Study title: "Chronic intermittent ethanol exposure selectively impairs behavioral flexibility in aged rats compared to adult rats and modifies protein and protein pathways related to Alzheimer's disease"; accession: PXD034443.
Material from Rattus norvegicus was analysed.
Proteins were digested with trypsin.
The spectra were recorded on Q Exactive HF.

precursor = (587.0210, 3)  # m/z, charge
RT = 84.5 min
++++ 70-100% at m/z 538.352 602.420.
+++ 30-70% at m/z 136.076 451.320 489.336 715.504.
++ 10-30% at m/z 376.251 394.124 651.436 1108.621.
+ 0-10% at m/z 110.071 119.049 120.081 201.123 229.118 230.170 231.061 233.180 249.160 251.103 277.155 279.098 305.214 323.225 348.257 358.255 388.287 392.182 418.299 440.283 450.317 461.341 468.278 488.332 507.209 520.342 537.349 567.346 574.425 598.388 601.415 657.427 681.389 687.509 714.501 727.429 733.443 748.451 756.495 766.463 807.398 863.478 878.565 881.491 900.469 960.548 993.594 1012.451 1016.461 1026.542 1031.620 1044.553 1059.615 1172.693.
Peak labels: 451.32: y1 | 538.35: y2 | 651.44: y3 | 766.46: y4 | 881.49: y5 | 1044.55: y6 | 376.25: b1 | 489.34: b2 | 602.42: b3 | 715.50: b4 | 878.57: b5 | 993.59: b6 | 1108.62: b7 | 520.34: y2-18 | 748.45: y4-18 | 863.48: y5-18 | 1026.54: y6-18 | 348.26: a1 | 461.34: a2 | 574.43: a3 | 687.51: a4 | 201.12: internal-LS | 229.12: internal-DL | 231.06: internal-DD | 249.16: internal-IY-28 | 251.10: internal-YD-28 | 277.16: internal-IY | 279.10: internal-YD | 392.18: internal-IYD | 394.12: internal-YDD | 507.21: internal-IYDD | 136.08: Imm-Y | 305.21: intact tag
Leading candidate: [TMTpro]-ALIIYDDLSK[TMTpro] (99%)
Theoretical neutral mass: 1758.0424 Da | Precursor error: -0.7 ppm | Observed mass: 1758.041 Da | Order taken from the database: none